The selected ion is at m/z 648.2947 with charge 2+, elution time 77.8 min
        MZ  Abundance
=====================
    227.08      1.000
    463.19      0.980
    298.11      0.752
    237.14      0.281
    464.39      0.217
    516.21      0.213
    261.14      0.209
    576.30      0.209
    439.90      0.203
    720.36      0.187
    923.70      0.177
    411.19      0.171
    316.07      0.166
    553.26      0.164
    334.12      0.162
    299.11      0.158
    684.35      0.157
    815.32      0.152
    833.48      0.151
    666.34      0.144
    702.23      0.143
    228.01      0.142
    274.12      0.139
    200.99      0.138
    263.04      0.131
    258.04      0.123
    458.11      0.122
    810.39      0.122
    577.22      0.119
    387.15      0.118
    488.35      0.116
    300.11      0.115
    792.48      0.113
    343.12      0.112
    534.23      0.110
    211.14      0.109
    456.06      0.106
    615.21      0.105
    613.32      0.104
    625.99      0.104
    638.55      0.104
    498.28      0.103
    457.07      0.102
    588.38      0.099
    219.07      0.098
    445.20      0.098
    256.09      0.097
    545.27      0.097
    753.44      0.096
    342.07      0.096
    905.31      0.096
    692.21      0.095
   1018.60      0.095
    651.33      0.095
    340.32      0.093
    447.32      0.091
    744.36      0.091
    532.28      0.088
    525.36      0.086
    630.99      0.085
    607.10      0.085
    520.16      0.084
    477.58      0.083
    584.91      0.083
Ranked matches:
1. GESMDSLLPEAF: almost certain
Molecular formula: C56H86N12O21S; Calculated monoisotopic mass: 1294.5751 Da; Precursor mass error: -0.2 ppm; Cleavages seen: 5 of 11; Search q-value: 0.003; Neutral mass: 1294.575 Da
Peak identities: 463.19 [y4] | 237.14 [y2] | 464.39 [y4 iso1] | 576.30 [y5] | 720.36 [b7] | 833.48 [b8] | 274.12 [b3] | 387.15 [b4-H2O] | 445.20 [y4-H2O] | 256.09 [b3-H2O] | 520.16 [b5]

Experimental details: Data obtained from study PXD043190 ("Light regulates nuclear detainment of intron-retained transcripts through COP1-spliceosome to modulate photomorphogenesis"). The sample under study is from Arabidopsis thaliana. Sample details: genotype: DCS6 overexpression (YFP tag); treatment: immunoprecipitation bait DCS6 (YFP tag). The peptides result from digestion with trypsin. Precursors were fragmented using HCD; instrument: Orbitrap Fusion. Fragment tolerance: 0.5 m/z.